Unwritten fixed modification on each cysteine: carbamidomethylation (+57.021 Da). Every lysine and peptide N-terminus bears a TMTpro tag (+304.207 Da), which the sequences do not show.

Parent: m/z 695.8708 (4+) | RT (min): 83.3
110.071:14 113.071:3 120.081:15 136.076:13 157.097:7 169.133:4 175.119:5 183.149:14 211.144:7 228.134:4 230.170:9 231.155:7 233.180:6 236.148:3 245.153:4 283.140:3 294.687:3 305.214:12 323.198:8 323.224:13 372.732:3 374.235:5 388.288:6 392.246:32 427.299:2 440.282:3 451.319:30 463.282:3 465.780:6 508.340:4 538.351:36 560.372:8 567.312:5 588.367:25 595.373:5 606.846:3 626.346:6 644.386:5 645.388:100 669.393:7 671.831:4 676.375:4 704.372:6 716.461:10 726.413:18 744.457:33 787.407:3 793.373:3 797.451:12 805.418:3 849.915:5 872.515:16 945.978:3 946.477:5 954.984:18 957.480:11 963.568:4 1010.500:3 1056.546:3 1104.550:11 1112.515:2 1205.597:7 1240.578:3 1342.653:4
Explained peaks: 451.319 [y1 +K]; 538.351 [y2 +S]; 669.393 [y3 +M]; 726.413 [y4 +G]; 797.451 [y5 +A]; 957.480 [y6 +C]; 1104.550 [y7 +F]; 1205.597 [y8 +T]; 1342.653 [y9 +H]; 671.831 [y9 2+]; 793.373 [y11 2+ +NE]; 849.915 [y12 2+ +L]; 954.984 [y14 2+ +PI]; 392.246 [b1 +S]; 588.367 [b3 +PV]; 645.388 [b4 +G]; 744.457 [b5 +V]; 872.515 [b6 +Q]; 1056.546 [b17 2+]; 945.978 [y14-H2O 2+]; 946.477 [y14-NH3 2+]; 1010.500 [y15-NH3 2+]; 560.372 [a3]; 716.461 [a5]; 157.097 [internal VG]; 183.149 [internal PI-CO]; 211.144 [internal PI]; 228.134 [internal VQ]; 567.312 [internal PILNE]; 704.372 [internal PILNEH]; 110.071 [Imm-H]; 120.081 [Imm-F]; 305.214 [intact tag]
Top hit: SPVGVQPILNEHTFCAGMSK
Confidence in the match: 99%
PTMs: only the fixed ones
Elemental formula: C110[13C]14H200N28[15N]4O35S2
Calculated mass: 2779.4646 Da
Precursor mass error: -3.8 ppm
Intensity explained: 76%
Bond coverage: 16 of 19
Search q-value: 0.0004
Protein match: Haptoglobin (HP, P00738)
Precursor neutral mass: 2779.454 Da
Order taken from the database: P2-V3, P7-I8, N10-E11

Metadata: Sample from Homo sapiens. Proteins were digested with trypsin. Instrument: Orbitrap Exploris 480 (fragmentation by HCD).